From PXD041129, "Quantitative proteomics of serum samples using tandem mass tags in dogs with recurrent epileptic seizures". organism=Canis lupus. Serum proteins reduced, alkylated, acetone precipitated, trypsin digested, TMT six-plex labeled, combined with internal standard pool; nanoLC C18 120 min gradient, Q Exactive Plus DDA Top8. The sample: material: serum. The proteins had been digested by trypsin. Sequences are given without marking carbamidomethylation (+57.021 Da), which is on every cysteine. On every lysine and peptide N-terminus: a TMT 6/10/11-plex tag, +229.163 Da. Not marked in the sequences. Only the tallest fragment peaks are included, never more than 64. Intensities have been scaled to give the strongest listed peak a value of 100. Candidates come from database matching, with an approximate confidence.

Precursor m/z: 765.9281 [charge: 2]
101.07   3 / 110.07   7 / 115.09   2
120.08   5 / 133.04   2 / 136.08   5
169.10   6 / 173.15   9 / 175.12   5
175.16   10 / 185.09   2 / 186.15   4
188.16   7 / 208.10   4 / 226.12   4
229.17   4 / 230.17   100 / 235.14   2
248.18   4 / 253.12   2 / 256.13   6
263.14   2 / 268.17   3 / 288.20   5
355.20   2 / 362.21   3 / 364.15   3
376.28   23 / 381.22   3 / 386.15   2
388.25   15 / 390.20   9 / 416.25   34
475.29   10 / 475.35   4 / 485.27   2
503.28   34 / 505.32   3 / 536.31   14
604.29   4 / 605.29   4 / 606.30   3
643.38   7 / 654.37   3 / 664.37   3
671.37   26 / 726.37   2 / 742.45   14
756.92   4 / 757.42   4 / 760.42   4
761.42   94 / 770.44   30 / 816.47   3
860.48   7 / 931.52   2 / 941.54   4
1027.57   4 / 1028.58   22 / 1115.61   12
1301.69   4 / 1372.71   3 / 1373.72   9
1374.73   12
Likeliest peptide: WSPAVPQCK (confidence 0.99)
PTMs: only the fixed ones
Molecular formula: C64[13C]8H113N15[15N]2O17S
Calculated mass: 1529.8430 Da
Precursor mass error: -0.9 ppm
Matched intensity: 76%
Backbone bonds with an ion: 8 of 8
Marked peaks: y1 +K at 376.28, y2 +C at 536.31, y3 +Q at 664.37, y4 +P at 761.42, y4 2+ at 381.22, y5 +V at 860.48, y6 +A at 931.52, y7 +P at 1028.58, y8 +S at 1115.61, b1 +W at 416.25, b2 +S at 503.28, b4 +PA at 671.37, b5 +V at 770.44, b2-H2O at 485.27, a1 at 388.25, a2 at 475.29, a4 at 643.38, a5 at 742.45, p-H2O 2+ at 756.92, p-NH3 2+ at 757.42, int PA at 169.10, int SP at 185.09, int PQ at 226.12, int SPA at 256.13, int PAV at 268.17, int SPAV at 355.20, int PQC at 386.15, imm(Q) at 101.07, imm(C(cam)) at 133.04, cleaved tag at 230.17